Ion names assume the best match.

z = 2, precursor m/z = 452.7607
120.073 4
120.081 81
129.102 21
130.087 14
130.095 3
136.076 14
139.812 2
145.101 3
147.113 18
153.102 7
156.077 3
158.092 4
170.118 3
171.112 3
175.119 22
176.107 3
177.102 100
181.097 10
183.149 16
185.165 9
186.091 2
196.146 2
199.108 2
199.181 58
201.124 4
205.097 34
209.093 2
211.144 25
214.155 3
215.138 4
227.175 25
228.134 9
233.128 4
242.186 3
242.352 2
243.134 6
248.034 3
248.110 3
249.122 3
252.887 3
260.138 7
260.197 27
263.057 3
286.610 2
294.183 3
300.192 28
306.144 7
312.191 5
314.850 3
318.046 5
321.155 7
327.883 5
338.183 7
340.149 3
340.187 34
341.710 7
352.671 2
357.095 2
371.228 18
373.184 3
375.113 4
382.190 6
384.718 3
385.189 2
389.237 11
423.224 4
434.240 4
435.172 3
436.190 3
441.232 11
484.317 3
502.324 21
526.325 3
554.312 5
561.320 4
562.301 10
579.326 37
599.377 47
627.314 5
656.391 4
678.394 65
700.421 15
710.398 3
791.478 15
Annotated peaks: {"y1 +K": 147.11, "y2 +L": 260.20, "y3 +E": 389.24, "y4 +L": 502.32, "y5 +P": 599.38, "y5^2": 300.19, "y6 +T": 700.42, "b2 +GF": 205.10, "b3 +T": 306.14, "y1-H2O": 129.10, "y1-NH3": 130.09, "y2-H2O": 242.19, "y3-H2O": 371.23, "y4-H2O": 484.32, "y6-H2O^2": 341.71, "b4-H2O": 385.19, "b6-H2O": 627.31, "a2": 177.10, "internal TP-CO": 171.11, "internal TP-H2O": 181.10, "internal PL-CO": 183.15, "internal TP": 199.11, "internal PL": 211.14, "internal LE-CO": 215.14, "internal LE": 243.13, "internal FT": 249.12, "internal TPL-H2O": 294.18, "internal TPL": 312.19, "internal PLE": 340.19, "internal TPLE": 441.23, "imm(F)": 120.08}
Sequence: GFTPLELK
Certainty: 99%
Lower-ranked matches: none close
Modified residues: none; Chemical formula: C43H69N9O12; Monoisotopic mass: 903.5066 Da; Precursor error: +0.3 ppm; Share of listed intensity explained: 58%; Cleavages seen: 6 of 7; Protein: Ribosomal protein rpl13 (PTSG_04459, F2U8M2); Protein positions: 82-89; Protein's organism: Salpingoeca rosetta; Neutral mass: 903.507 Da

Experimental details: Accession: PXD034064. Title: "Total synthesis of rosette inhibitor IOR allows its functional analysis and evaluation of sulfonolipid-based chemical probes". The study examines the function and protein binding partners of the bacterial sulfonolipid IOR-1A, an inhibitor of rosette formation in the choanoflagellate Salpingoeca rosetta. Synthetic photoaffinity IOR probes were applied to live cells or lysates of S. rosetta and of the bacteria Algoriphagus machipongonensis and Echinicola pacifica. After UV crosslinking, probe-bound proteins were enriched and identified by chemical proteomics. Photoaffinity probe (7.5 µM) labelling with UV crosslinking, then click chemistry to biotin-TAMRA. Streptavidin enrichment with on-bead trypsin/Lys-C digestion, or in-gel digestion. Nano-LC on a 50 cm C18 column, DDA on Q Exactive Plus/HF. Proteins were cut into peptides with trypsin.